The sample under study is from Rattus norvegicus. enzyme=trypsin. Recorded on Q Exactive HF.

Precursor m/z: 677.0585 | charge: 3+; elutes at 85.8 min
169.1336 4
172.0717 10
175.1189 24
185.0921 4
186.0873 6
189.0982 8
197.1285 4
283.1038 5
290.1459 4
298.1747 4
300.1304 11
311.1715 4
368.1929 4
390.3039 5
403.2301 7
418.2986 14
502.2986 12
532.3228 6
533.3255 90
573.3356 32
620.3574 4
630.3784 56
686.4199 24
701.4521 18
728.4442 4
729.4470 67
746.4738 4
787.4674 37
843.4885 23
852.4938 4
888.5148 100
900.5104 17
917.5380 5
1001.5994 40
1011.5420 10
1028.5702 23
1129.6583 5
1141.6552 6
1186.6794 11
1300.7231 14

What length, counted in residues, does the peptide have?
16 residues in total.

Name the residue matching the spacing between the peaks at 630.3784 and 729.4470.
The residue mass of valine (V) is 99.0684, which matches the gap of 99.0686.

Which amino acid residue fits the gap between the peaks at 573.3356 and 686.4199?
With a residue mass of 113.0841, leucine or isoleucine (L/I) matches the gap of 113.0843.

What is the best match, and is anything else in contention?
(tmtpro)-IDPVNGQITTIAVLDR
Match confidence: high, 99%

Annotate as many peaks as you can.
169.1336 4 int PV-CO
172.0717 10 int NG
175.1189 24 y1
185.0921 4 ?
186.0873 6 int GQ
189.0982 8 ?
197.1285 4 int PV
283.1038 5 ?
290.1459 4 y2
298.1747 4 ?
300.1304 11 int NGQ
311.1715 4 int PVN
368.1929 4 int PVNG
390.3039 5 a1
403.2301 7 y3
418.2986 14 b1
502.2986 12 y4
532.3228 6 ?
533.3255 90 b2
573.3356 32 y5
620.3574 4 ?
630.3784 56 b3
686.4199 24 y6
701.4521 18 a4
728.4442 4 ?
729.4470 67 b4
746.4738 4 ?
787.4674 37 y7
843.4885 23 b5
852.4938 4 ?
888.5148 100 y8
900.5104 17 b6
917.5380 5 ?
1001.5994 40 y9
1011.5420 10 b7-NH3
1028.5702 23 b7
1129.6583 5 y10
1141.6552 6 b8
1186.6794 11 y11
1300.7231 14 y12

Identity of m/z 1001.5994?
That's y9 at m/z 1001.5994, in other words the last 9 residues (ITTIAVLDR), charge 1+.

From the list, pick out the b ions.
b1, b2, b3, b4, b5, b6, b7 and b8.